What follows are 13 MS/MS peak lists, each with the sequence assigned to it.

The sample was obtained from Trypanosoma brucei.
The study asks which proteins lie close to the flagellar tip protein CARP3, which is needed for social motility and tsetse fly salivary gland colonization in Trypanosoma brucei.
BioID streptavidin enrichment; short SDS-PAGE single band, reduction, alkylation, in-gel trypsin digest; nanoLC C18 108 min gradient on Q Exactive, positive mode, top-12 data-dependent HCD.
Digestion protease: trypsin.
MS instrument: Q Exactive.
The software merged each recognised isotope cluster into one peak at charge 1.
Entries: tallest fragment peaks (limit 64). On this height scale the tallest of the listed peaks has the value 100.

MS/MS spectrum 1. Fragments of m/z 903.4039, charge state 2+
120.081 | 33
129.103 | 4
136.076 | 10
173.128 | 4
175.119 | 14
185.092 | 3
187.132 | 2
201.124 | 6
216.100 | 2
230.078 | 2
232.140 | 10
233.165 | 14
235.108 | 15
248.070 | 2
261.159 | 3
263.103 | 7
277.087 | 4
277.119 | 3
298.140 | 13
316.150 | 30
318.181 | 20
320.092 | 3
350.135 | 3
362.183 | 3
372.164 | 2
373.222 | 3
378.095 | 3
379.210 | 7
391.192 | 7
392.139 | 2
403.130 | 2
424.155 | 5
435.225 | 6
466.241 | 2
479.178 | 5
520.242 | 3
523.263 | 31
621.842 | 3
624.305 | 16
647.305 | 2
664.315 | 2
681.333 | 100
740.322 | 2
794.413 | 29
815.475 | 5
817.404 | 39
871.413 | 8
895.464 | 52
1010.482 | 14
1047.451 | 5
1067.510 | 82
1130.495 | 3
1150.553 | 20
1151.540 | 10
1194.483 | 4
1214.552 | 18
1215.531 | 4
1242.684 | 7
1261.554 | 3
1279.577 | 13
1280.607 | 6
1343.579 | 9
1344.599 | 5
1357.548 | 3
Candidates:
  LSDFEM[+15.9949]GDTLGTGSFGR 99%
Explained intensity: 72%
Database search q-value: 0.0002
Order not shown by the fragments: L1-S2
Identified fragments:
- imm. F, 120.081
- a2, 173.128
- y1, 175.119
- b2, 201.124
- y2, 232.140
- internal SF, 235.108
- internal DF, 263.103
- internal EM[+15.9949], 277.087
- internal FE, 277.119
- b3-H2O, 298.140
- b3, 316.150
- internal M[+15.9949]GD, 320.092
- internal SDF, 350.135
- y3-NH3, 362.183
- y3, 379.210
- internal FEM[+15.9949], 424.155
- y4, 466.241
- internal SDFE, 479.178
- y5, 523.263
- y6, 624.305
- y7-NH3, 664.315
- y7, 681.333
- y8, 794.413
- y9, 895.464
- y10, 1010.482
- y11, 1067.510
- y12-CH4SO, 1150.553
- y12, 1214.552
- y13, 1343.579

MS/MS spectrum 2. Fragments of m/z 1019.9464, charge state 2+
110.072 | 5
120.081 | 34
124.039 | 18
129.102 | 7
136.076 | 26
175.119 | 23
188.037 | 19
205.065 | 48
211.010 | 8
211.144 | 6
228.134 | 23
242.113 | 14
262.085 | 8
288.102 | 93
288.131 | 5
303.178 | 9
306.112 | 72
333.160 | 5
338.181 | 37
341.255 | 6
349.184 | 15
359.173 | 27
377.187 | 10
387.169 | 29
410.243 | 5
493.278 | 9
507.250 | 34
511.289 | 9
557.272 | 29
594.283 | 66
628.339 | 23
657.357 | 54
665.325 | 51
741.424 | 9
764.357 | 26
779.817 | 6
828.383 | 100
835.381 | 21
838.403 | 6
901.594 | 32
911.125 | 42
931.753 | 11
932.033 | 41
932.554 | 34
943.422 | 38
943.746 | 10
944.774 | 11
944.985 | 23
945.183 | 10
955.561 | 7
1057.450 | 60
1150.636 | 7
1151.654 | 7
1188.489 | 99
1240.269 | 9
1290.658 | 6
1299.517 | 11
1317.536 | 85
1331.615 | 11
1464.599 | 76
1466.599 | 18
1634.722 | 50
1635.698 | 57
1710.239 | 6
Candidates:
  GM[+15.9949]TVGLFEMNDYASGTSSR 99%
Explained intensity: 60%
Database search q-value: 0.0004
Order not shown by the fragments: G1-M2, G5-L6, G15-T16
Identified fragments:
- imm. F, 120.081
- imm. Y, 136.076
- y1, 175.119
- b2, 205.065
- b3-CH4SO, 242.113
- b3-H2O, 288.102
- b3, 306.112
- y3, 349.184
- b4-H2O, 387.169
- y5, 507.250
- b6-CH4SO, 511.289
- b6-H2O, 557.272
- y6, 594.283
- y7, 665.325
- y8, 828.383
- y9, 943.422
- y10, 1057.450
- y11, 1188.489
- y12-H2O, 1299.517
- y12, 1317.536
- y13, 1464.599
- y15, 1634.722

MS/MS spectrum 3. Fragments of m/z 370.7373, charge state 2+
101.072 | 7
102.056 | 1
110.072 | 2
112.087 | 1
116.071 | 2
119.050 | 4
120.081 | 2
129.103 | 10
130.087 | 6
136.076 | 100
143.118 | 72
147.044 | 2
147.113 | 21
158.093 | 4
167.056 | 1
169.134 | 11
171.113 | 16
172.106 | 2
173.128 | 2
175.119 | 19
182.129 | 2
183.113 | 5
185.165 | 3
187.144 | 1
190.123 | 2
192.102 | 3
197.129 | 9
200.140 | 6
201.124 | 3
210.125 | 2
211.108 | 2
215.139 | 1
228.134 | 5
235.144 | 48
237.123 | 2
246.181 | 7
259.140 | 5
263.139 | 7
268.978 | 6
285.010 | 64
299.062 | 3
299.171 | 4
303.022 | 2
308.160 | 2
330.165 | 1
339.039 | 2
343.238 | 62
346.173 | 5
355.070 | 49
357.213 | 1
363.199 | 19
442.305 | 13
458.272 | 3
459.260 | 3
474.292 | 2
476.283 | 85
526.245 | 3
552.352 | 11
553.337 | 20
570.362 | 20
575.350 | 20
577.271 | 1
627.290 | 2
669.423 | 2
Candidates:
  AVQVPVK 99%
Explained intensity: 32%
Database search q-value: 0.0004
Order not shown by the fragments: none
Identified fragments:
- imm. Q, 101.072
- y1-H2O, 129.103
- y1-NH3, 130.087
- a2, 143.118
- y1, 147.113
- b2, 171.113
- y2, 246.181
- b3, 299.171
- y3, 343.238
- y4, 442.305
- y5-NH3, 553.337
- y5, 570.362
- y6, 669.423

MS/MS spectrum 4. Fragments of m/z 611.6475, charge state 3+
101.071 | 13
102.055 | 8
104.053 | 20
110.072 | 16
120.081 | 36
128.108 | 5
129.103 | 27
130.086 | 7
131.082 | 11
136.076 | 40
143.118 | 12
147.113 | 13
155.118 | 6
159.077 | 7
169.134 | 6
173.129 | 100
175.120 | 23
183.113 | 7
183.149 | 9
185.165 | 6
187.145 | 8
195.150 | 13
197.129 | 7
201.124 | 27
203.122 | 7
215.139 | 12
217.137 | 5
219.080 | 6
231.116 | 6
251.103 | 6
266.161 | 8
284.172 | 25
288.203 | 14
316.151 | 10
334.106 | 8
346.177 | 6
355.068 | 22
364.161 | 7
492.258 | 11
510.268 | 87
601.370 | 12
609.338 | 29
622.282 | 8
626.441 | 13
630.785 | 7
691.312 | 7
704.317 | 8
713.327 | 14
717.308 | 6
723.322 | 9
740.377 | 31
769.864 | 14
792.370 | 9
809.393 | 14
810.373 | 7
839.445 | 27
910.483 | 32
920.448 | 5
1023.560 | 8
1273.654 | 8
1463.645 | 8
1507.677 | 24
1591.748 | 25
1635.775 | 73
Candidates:
  LSDMLSYLAVMVPEHK 99%
Explained intensity: 56%
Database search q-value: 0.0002
Order not shown by the fragments: L1-S2, M4-L5, S6-Y7, P13-E14
Identified fragments:
- imm. E, 102.055
- imm. M, 104.053
- imm. H, 110.072
- y1-H2O, 129.103
- y1-NH3, 130.086
- imm. Y, 136.076
- y1, 147.113
- internal VP-CO, 169.134
- a2, 173.129
- b2-H2O, 183.113
- internal VP, 197.129
- b2, 201.124
- internal VM-CO, 203.122
- internal VM, 231.116
- internal SY, 251.103
- y2-H2O, 266.161
- y2, 284.172
- b3, 316.151
- internal SDM, 334.106
- internal PEH, 364.161
- y4-H2O, 492.258
- y4, 510.268
- y5, 609.338
- y6, 740.377
- b7, 810.373
- y7, 839.445
- y8, 910.483
- y9, 1023.560
- y11, 1273.654

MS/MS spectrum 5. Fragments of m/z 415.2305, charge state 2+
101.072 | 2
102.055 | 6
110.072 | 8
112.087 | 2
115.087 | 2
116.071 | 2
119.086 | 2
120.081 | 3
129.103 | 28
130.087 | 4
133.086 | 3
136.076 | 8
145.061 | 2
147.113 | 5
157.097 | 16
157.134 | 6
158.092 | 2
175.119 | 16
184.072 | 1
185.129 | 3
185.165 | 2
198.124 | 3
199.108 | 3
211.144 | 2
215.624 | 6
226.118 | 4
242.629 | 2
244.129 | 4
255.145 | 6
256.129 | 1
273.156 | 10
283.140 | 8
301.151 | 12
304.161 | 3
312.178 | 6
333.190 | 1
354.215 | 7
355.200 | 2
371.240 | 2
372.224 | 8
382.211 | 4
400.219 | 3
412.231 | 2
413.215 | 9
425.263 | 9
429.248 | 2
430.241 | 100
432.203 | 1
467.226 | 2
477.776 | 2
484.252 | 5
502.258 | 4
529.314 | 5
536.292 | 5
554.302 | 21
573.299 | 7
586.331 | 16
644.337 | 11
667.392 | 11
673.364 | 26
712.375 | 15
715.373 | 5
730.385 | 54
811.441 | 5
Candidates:
  VGSGVPSAR 99%
Explained intensity: 67%
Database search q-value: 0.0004
Order not shown by the fragments: S7-A8
Identified fragments:
- imm. R-NH3, 112.087
- a2, 129.103
- internal GS, 145.061
- b2, 157.097
- y1-NH3, 158.092
- y1, 175.119
- y4++, 215.624
- b3-H2O, 226.118
- b3, 244.129
- internal PSA, 256.129
- a4, 273.156
- b4-H2O, 283.140
- b4, 301.151
- y3, 333.190
- internal VPSA, 355.200
- a5, 372.224
- b5-H2O, 382.211
- b5, 400.219
- y4-H2O, 412.231
- y4-NH3, 413.215
- y4, 430.241
- y5, 529.314
- y6, 586.331
- y7, 673.364
- y8-H2O, 712.375
- y8, 730.385

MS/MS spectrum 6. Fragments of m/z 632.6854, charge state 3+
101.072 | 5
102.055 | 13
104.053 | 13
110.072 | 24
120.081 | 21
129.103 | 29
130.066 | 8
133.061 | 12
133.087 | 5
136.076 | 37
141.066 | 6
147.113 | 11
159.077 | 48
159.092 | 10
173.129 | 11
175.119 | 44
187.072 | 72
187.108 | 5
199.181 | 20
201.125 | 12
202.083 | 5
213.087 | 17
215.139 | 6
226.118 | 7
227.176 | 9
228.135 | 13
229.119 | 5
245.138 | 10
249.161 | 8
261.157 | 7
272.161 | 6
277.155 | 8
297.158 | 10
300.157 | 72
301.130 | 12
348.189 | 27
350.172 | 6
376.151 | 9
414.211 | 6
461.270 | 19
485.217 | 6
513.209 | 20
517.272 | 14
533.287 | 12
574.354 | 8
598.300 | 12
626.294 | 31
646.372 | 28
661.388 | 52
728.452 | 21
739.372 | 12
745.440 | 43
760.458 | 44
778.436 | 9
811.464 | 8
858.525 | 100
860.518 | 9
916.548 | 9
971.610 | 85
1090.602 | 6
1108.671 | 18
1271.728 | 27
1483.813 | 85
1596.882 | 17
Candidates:
  DALLPDYHLLVINMLR 99%
Explained intensity: 63%
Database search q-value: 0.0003
Order not shown by the fragments: D1-A2, P5-D6, N13-L15
Identified fragments:
- imm. M, 104.053
- imm. H, 110.072
- imm. Y, 136.076
- a2, 159.077
- y1, 175.119
- b2, 187.072
- internal LL-CO, 199.181
- internal PD, 213.087
- internal LL, 227.176
- internal IN, 228.135
- a3, 272.161
- b3, 300.157
- internal YH, 301.130
- internal PDY, 376.151
- internal PDYH, 513.209
- y4, 533.287
- internal PDYHL, 626.294
- y5, 646.372
- y6, 745.440
- y7, 858.525
- y8, 971.610
- y9, 1108.671
- y10, 1271.728
- y12, 1483.813

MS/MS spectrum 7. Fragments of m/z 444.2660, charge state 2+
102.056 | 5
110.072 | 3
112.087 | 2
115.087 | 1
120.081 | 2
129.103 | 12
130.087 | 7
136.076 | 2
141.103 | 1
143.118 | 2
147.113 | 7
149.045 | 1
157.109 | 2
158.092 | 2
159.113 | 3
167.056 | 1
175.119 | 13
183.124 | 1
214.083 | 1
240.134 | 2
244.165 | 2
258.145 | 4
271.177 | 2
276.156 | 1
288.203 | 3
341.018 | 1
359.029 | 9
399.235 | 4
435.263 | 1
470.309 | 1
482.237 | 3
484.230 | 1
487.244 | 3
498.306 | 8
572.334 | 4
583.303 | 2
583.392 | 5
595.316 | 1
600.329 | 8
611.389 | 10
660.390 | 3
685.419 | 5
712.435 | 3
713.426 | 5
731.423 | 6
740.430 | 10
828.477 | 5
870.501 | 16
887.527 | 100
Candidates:
  RAAMGIIR 98%
Explained intensity: 51%
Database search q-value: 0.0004
Order not shown by the fragments: A3-G5
Identified fragments:
- imm. R-NH3, 112.087
- y1-H2O, 157.109
- y1-NH3, 158.092
- y1, 175.119
- y2-NH3, 271.177
- y2, 288.203
- precursor-H2O++, 435.263
- b5, 487.244
- a6, 572.334
- b6-NH3, 583.303
- b6, 600.329
- y6, 660.390
- y7, 731.423
- precursor, 887.527

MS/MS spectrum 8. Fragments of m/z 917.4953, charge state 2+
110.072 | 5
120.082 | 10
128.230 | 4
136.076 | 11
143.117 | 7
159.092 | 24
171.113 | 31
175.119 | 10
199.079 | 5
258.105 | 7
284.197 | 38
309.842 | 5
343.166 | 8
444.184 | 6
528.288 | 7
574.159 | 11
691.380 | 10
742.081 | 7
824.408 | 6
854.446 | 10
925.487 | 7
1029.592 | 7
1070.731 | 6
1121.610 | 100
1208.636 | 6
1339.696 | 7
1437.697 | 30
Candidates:
  VAIIDNSPVAYLFQQR 99%
Explained intensity: 70%
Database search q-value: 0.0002
Order not shown by the fragments: V1-A2, D5-N6, P8-V9, L12-Q15
Identified fragments:
- imm. F, 120.082
- imm. Y, 136.076
- a2, 143.117
- b2, 171.113
- y1, 175.119
- b3, 284.197
- y5, 691.380
- y6, 854.446
- y7, 925.487
- y9, 1121.610
- y10, 1208.636
- y12, 1437.697

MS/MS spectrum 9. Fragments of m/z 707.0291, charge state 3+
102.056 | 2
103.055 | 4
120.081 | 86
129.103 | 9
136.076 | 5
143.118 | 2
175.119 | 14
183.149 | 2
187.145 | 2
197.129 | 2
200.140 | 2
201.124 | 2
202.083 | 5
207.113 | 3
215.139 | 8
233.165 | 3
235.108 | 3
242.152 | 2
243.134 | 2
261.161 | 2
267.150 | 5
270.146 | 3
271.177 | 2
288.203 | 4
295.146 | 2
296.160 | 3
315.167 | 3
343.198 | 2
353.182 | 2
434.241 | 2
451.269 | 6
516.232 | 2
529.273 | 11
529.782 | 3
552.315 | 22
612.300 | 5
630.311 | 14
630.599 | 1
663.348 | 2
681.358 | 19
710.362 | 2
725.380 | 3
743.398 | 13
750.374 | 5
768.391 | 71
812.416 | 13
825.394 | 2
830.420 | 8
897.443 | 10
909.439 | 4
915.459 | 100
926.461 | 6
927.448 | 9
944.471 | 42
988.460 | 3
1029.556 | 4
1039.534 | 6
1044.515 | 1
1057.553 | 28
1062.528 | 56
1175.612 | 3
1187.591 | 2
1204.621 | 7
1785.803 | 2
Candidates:
  KVDADTLSNLFFSETYLR 99%
Explained intensity: 90%
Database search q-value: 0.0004
Order not shown by the fragments: K1-D3, A4-T6
Identified fragments:
- imm. E, 102.056
- imm. F, 120.081
- imm. Y, 136.076
- y1, 175.119
- internal TL-CO, 187.145
- internal TL-H2O, 197.129
- internal LS, 201.124
- internal SN, 202.083
- internal FS-CO, 207.113
- internal TL, 215.139
- internal LF-CO, 233.165
- internal FS, 235.108
- internal LF, 261.161
- internal FF-CO, 267.150
- y2-NH3, 271.177
- y2, 288.203
- internal FF, 295.146
- internal LSN, 315.167
- b3, 343.198
- y3-NH3, 434.241
- y3, 451.269
- y4, 552.315
- b6-H2O, 612.300
- b6, 630.311
- y5-H2O, 663.348
- y5, 681.358
- b7-H2O, 725.380
- b7, 743.398
- y6-H2O, 750.374
- y6, 768.391
- b8-H2O, 812.416
- b8, 830.420
- y7-H2O, 897.443
- y7, 915.459
- b9-H2O, 926.461
- b9-NH3, 927.448
- b9, 944.471
- a10, 1029.556
- y8-H2O, 1044.515
- b10, 1057.553
- y8, 1062.528
- y9, 1175.612
- b11-NH3, 1187.591
- b11, 1204.621

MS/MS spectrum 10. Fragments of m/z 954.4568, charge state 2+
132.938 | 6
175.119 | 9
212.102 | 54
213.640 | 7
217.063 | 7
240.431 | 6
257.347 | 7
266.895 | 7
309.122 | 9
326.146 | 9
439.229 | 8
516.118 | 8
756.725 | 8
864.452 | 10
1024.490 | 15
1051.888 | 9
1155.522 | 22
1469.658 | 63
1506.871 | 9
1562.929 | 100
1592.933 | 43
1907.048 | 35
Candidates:
  NPNISNLMC[+57.0215]AFQTEIR 90%
Explained intensity: 30%
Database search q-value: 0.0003
Order not shown by the fragments: N1-P2, S5-L7, A10-I15
Identified fragments:
- y1, 175.119
- b2, 212.102
- b3-NH3, 309.122
- b3, 326.146
- b4, 439.229
- y7, 864.452
- y8, 1024.490
- y9, 1155.522

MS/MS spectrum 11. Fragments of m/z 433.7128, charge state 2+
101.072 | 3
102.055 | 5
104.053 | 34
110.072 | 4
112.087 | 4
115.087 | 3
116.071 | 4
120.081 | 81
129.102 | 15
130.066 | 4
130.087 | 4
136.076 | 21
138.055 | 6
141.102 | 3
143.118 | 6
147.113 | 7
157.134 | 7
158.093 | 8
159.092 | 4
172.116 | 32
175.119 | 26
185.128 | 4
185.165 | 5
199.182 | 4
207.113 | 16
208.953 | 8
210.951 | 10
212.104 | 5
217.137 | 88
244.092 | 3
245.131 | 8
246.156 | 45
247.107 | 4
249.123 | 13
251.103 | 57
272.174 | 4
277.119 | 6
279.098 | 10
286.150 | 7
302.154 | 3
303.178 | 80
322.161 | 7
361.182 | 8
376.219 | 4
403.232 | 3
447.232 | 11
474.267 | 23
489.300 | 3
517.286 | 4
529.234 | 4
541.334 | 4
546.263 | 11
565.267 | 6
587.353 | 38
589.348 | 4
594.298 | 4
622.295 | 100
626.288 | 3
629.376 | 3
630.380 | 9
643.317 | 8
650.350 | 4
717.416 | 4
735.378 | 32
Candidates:
  MLGFDQR 98%
Explained intensity: 50%
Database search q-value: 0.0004
Order not shown by the fragments: F4-D5
Identified fragments:
- imm. Q, 101.072
- imm. M, 104.053
- imm. R-NH3, 112.087
- imm. F, 120.081
- y1-NH3, 158.093
- y1, 175.119
- a2, 217.137
- internal DQ, 244.092
- b2, 245.131
- y2-NH3, 286.150
- b3, 302.154
- y2, 303.178
- y5, 622.295
- y6, 735.378

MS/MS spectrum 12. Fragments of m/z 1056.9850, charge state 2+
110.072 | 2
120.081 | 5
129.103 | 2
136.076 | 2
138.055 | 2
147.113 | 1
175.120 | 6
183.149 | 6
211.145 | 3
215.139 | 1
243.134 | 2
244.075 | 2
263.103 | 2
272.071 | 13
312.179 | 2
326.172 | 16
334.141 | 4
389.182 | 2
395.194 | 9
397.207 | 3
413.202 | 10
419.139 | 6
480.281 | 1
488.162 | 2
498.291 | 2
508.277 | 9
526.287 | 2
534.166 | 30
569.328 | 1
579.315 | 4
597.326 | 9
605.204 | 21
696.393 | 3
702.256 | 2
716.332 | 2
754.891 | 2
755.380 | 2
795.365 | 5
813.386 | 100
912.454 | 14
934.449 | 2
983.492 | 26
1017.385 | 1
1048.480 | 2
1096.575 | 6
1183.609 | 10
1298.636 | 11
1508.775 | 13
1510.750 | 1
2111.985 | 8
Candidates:
  [-17.0265]-QC[+57.0215]FDAPIDSIAVPSSETHR 99%
Explained intensity: 84%
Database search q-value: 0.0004
Order not shown by the fragments: Q1-C2, S14-T17
Identified fragments:
- imm. H, 110.072
- imm. F, 120.081
- y1, 175.120
- internal PI-CO, 183.149
- internal PI, 211.145
- a2, 244.075
- internal FD, 263.103
- b2, 272.071
- y2, 312.179
- internal PID, 326.172
- internal FDA, 334.141
- internal DAPI, 397.207
- internal PIDS, 413.202
- b3, 419.139
- internal PIDSI, 526.287
- b4, 534.166
- internal PIDSIA, 597.326
- b5, 605.204
- b6, 702.256
- y6, 716.332
- y14++, 754.891
- y7, 813.386
- y8, 912.454
- y9, 983.492
- precursor-NH3++, 1048.480
- y10, 1096.575
- y11, 1183.609
- y12, 1298.636
- y14, 1508.775

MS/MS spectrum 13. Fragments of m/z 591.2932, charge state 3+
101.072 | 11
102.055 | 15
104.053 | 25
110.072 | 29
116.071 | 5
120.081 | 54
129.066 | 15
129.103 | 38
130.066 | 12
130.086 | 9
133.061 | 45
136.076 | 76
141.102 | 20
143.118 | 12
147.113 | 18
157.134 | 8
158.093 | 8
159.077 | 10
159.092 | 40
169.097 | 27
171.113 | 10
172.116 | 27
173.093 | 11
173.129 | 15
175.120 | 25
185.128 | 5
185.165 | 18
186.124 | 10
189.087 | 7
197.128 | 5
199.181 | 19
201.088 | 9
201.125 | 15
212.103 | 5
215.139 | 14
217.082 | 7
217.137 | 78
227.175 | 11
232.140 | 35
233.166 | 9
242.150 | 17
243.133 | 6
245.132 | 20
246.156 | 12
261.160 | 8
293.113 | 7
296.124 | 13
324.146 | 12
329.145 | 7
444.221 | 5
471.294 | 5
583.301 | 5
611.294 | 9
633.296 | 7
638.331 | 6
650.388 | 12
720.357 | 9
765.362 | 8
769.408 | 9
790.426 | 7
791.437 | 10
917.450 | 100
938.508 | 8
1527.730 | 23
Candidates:
  MLSSIWHPNVYPDGR 90%
Explained intensity: 45%
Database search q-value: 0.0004
Order not shown by the fragments: M1-L2, S3-H7, P8-V10, P12-D13
Identified fragments:
- imm. M, 104.053
- imm. H, 110.072
- imm. Y, 136.076
- y1-NH3, 158.093
- imm. W, 159.092
- internal LS-CO, 173.129
- y1, 175.120
- internal LS, 201.125
- internal PN, 212.103
- a2, 217.137
- y2, 232.140
- b2, 245.132
- internal WH, 324.146
- y4, 444.221
- b10++, 583.301
- y8, 917.450
- y13, 1527.730